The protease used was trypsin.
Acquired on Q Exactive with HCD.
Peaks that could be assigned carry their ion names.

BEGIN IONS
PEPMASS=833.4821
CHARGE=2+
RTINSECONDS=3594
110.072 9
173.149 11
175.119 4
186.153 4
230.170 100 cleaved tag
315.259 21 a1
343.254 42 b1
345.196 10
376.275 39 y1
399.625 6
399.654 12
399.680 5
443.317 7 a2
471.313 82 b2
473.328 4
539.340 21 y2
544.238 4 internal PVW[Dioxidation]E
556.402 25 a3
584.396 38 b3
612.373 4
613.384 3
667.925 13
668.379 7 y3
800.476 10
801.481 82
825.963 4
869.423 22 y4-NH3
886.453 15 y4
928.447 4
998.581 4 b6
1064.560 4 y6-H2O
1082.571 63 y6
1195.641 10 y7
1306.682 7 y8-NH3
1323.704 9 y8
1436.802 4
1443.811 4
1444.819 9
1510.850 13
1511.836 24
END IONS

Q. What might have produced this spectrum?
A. [TMT6plex]-LQLPVW[Dioxidation]EYK[TMT6plex]
Match confidence: very likely, 90%

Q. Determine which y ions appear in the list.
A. y1, y2, y3, y4, y6, y7 and y8.

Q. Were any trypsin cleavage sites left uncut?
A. No site was missed.